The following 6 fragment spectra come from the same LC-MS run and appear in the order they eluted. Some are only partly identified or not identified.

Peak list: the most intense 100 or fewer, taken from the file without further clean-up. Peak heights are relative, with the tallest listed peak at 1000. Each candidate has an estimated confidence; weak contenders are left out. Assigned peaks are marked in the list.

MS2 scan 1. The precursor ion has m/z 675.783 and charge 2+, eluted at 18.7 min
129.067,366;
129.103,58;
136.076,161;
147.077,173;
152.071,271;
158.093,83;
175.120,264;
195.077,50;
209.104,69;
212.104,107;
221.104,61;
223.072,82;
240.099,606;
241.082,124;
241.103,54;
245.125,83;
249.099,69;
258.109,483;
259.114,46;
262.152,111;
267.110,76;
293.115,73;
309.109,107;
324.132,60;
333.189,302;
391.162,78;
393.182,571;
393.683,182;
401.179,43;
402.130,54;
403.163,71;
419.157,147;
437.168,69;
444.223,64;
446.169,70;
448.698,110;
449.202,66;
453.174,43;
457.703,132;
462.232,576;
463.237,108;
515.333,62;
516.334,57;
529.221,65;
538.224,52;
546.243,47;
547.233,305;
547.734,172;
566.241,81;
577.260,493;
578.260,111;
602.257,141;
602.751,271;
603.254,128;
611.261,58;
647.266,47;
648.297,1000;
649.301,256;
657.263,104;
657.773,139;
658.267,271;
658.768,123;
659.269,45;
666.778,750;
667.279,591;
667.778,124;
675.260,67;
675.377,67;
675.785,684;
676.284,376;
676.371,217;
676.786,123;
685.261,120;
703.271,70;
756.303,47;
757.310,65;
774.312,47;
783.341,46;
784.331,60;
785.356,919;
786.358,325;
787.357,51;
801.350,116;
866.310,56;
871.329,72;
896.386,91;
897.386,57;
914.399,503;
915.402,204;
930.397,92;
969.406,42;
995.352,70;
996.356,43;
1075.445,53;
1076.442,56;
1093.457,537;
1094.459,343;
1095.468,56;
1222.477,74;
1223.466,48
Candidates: unassigned

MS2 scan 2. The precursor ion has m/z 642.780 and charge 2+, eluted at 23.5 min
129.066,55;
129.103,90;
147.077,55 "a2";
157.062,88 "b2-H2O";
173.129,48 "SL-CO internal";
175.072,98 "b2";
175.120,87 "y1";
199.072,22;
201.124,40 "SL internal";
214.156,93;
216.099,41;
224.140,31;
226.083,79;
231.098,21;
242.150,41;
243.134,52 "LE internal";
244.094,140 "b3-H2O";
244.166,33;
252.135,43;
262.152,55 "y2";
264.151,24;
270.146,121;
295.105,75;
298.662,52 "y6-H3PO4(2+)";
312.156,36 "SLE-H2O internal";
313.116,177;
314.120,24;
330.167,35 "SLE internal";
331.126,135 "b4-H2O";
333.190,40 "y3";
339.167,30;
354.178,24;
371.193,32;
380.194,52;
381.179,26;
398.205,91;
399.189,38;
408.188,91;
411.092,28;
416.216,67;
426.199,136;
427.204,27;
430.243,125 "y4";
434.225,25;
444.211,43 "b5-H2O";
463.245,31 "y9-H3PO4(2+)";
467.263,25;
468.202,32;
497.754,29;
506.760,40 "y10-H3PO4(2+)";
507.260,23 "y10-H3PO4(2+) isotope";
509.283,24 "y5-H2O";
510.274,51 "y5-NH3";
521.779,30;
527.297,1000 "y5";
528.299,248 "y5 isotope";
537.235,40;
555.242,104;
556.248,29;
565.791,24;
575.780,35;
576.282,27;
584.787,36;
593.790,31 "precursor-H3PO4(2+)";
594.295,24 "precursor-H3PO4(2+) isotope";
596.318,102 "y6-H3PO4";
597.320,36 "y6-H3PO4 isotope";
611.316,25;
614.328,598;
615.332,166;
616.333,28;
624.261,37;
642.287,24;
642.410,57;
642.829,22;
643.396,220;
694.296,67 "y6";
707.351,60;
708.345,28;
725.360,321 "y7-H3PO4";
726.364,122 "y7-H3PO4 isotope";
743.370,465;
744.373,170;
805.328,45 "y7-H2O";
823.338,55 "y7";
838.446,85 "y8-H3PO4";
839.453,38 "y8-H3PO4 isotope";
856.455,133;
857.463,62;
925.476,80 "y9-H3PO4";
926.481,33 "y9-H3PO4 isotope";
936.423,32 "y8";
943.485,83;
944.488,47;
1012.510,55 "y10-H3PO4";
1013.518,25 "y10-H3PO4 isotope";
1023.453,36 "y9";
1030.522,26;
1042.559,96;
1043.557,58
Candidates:
- SSSSLES(ph)PPASR 55%
- SSSS(ph)LESPPASR 35%
- SSS(ph)SLESPPASR 5%
Species: Homo sapiens

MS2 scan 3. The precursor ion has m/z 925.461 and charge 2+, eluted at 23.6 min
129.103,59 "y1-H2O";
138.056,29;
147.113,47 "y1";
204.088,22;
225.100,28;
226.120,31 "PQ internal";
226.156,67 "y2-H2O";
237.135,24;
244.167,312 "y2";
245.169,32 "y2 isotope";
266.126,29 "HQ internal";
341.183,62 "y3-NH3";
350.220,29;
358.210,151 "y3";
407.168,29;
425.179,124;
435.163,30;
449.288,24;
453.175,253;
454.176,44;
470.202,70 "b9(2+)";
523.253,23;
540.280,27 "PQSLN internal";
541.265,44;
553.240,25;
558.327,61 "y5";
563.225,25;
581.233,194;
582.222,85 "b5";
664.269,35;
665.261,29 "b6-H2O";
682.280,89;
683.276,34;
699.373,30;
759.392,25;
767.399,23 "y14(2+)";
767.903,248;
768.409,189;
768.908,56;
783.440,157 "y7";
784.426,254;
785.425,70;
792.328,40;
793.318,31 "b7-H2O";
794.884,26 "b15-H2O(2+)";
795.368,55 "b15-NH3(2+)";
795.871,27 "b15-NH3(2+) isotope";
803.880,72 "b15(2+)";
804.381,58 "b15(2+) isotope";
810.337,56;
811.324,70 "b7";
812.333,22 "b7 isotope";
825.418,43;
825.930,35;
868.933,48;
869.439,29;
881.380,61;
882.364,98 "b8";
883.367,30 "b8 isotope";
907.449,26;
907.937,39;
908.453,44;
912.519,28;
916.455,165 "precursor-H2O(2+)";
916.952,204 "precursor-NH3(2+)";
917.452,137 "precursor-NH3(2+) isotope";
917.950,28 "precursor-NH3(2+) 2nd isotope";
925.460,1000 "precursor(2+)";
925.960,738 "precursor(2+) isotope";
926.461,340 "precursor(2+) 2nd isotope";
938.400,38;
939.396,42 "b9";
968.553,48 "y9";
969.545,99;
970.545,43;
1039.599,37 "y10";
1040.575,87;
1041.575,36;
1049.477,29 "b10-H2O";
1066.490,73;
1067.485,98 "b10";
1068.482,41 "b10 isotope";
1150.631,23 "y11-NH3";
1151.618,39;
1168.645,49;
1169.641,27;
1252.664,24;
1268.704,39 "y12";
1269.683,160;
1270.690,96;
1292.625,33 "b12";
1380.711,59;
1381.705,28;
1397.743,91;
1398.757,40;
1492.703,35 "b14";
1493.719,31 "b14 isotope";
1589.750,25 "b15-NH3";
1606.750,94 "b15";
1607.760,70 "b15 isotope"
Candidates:
- (carb)-ASDHQTQAGKPQSLNPK 55%
- something unlisted 45%

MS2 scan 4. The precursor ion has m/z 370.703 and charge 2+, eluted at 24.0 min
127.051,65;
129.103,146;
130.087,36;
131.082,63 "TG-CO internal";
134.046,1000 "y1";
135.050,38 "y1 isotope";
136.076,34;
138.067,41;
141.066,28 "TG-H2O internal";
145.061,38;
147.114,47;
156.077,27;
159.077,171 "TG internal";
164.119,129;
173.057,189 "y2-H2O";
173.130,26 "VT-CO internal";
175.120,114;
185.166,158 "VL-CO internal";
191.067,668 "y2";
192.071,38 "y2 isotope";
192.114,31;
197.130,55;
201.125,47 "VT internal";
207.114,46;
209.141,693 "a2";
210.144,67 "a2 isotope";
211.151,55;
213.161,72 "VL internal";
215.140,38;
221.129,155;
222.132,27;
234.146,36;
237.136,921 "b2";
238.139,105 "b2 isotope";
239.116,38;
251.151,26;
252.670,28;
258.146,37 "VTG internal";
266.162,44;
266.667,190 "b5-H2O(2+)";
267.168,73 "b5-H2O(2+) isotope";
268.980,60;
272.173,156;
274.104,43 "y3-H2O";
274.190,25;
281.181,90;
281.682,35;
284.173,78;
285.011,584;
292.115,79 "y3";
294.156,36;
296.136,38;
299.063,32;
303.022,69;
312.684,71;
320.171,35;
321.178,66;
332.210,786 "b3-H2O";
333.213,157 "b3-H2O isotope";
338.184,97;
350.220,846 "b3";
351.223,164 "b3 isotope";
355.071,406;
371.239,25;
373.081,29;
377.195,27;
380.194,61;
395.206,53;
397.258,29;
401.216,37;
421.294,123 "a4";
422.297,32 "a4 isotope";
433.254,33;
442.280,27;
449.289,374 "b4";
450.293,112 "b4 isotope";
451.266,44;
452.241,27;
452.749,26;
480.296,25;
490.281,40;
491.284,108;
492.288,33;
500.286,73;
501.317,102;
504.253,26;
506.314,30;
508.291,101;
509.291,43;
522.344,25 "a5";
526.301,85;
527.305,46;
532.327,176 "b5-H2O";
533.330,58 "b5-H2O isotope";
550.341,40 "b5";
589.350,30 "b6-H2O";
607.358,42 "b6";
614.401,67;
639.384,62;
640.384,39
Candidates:
- HVLVTGD 95%
Modifications: none; Intensity explained: 63%; Species: Homo sapiens; Order taken from the database: H1-V2

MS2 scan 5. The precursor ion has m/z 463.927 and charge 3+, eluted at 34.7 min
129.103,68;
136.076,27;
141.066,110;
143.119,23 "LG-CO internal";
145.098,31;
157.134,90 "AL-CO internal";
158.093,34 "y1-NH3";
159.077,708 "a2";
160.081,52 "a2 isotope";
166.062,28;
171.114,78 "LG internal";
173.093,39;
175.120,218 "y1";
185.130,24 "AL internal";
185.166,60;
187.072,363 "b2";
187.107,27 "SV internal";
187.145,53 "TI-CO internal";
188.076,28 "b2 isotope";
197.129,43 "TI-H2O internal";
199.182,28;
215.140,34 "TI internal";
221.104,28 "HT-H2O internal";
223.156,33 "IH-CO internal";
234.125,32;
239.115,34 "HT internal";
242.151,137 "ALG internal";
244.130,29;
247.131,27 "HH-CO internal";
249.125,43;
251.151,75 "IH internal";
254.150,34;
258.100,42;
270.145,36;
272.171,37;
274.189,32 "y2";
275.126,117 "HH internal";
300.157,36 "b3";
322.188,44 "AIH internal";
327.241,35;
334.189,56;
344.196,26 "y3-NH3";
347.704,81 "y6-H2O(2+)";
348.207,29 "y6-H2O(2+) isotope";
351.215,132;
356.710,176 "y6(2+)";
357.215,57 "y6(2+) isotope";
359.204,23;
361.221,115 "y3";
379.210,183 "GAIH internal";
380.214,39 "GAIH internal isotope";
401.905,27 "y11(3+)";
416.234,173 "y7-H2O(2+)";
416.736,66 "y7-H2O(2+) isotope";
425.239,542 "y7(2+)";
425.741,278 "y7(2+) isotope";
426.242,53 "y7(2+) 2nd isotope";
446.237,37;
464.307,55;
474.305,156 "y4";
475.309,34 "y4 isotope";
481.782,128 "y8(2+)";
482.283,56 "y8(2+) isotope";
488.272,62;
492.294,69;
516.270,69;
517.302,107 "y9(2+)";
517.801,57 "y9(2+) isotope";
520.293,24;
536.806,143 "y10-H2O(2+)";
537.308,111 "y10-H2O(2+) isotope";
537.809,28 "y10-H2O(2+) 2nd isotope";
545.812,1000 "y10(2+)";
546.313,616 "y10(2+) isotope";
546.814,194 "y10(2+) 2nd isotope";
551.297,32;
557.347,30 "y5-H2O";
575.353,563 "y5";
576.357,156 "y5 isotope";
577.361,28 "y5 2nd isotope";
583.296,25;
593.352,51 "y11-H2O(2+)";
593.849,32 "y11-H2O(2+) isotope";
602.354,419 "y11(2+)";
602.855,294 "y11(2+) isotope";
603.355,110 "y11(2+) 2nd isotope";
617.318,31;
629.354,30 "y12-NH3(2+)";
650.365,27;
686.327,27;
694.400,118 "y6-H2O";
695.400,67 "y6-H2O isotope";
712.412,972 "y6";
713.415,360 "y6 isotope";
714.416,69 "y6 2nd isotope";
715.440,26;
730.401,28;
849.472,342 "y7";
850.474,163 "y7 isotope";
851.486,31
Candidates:
- N(deam)ALGAIHHTISVR 98%
Modifications: deamidation on N1; Intensity explained: 88%; Species: Homo sapiens; Order taken from the database: N1-A2

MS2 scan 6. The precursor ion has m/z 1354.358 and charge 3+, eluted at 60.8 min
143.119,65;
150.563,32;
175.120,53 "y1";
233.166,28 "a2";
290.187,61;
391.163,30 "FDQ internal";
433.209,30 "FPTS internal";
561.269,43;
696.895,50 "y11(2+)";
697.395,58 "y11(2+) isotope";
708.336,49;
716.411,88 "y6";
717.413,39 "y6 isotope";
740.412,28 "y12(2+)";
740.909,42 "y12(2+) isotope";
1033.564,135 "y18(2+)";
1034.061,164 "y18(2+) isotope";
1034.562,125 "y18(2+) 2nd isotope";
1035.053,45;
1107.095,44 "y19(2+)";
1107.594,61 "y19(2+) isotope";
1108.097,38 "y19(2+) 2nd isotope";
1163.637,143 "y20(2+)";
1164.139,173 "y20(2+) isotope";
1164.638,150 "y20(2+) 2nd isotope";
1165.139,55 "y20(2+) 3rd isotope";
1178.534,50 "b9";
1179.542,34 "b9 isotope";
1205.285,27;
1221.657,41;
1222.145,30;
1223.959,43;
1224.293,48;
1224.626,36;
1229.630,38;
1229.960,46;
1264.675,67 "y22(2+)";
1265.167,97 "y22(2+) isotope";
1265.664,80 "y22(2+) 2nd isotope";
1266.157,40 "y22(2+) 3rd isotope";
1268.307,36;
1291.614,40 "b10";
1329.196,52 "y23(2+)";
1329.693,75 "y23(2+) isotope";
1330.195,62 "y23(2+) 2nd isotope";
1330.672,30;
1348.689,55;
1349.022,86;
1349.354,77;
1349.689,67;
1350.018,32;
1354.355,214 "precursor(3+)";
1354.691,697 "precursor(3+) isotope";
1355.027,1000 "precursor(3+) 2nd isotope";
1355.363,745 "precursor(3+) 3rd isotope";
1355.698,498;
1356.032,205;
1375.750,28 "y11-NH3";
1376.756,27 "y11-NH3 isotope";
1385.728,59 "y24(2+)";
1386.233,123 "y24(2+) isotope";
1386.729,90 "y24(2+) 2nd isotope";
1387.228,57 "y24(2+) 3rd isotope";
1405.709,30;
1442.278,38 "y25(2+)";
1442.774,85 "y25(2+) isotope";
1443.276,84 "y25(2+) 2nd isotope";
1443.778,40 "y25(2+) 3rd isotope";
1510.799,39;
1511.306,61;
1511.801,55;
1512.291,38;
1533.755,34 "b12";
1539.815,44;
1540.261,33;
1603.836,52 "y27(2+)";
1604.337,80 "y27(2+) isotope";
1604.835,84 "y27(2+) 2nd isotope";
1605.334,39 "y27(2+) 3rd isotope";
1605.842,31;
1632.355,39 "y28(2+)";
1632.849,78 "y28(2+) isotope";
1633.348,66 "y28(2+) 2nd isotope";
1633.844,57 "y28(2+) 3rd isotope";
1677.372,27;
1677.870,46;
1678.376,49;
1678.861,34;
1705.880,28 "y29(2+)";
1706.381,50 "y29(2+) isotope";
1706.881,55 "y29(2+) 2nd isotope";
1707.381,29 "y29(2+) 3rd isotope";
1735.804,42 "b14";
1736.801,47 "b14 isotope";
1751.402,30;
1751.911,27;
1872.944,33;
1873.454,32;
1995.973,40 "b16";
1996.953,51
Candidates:
- LFDQFFGEH(cam)LLESDLFPTSTSLSPFYLRPPSFLR 50%
- (cam)-LFDQFFGEHLLESDLFPTSTSLSPFYLRPPSFLR 10%
- LFDQFFGE(cam)HLLESDLFPTSTSLSPFYLRPPSFLR 5%
- something unlisted 35%

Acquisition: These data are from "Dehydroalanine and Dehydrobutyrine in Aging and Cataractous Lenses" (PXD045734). Sample organism: Homo sapiens. Lens regions homogenized and split into water-soluble, urea-soluble and urea-insoluble fractions; reduced, alkylated, trypsin-digested, STAGE-tip cleaned; nanoLC C18 90-min gradient, Q Exactive Plus, data-dependent HCD MS/MS. Sample conditions: material: lens fiber cells; extract: urea-insoluble fraction; lens region: outer nucleus. Protein digestion was performed with trypsin. Fragmentation type: HCD.